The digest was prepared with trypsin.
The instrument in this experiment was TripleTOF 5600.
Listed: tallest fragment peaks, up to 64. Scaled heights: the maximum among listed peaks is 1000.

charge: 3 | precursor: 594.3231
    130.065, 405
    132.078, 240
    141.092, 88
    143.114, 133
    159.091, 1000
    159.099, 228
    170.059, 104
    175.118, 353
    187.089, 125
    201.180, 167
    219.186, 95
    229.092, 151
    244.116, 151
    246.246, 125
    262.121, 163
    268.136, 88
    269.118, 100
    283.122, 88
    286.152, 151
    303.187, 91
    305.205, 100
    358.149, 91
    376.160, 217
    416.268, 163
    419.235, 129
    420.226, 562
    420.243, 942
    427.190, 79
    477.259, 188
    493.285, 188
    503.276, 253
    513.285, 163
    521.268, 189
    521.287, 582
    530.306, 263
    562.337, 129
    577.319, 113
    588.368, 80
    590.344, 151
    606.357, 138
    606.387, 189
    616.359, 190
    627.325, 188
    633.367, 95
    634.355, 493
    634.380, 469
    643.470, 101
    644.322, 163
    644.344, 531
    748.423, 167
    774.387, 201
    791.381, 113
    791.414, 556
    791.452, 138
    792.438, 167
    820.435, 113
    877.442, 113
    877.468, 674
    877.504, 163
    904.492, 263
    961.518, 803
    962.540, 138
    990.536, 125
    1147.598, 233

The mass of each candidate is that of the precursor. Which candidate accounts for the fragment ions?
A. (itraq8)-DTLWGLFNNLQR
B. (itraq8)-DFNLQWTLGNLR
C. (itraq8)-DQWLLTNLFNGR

Select A ((itraq8)-DTLWGLFNNLQR). Ion matches (b and y): 13 for A, 2 for B and 2 for C.

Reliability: high
Identified fragments: Imm-W at 159.091 | y(1) at 175.118 | int NN at 229.092 | y(2)-NH3 at 286.152 | int FNN at 376.160 | y(3) at 416.268 | b(1) at 420.243 | a(2) at 493.285 | b(2)-H2O at 503.276 | y(4)-NH3 at 513.285 | b(2) at 521.287 | y(4) at 530.306 | a(3) at 606.387 | b(3)-H2O at 616.359 | y(5)-NH3 at 627.325 | b(3) at 634.380 | y(5) at 644.344 | y(6)-NH3 at 774.387 | y(6) at 791.414 | b(4) at 820.435 | b(5) at 877.468 | y(7) at 904.492 | y(8) at 961.518 | y(9) at 1147.598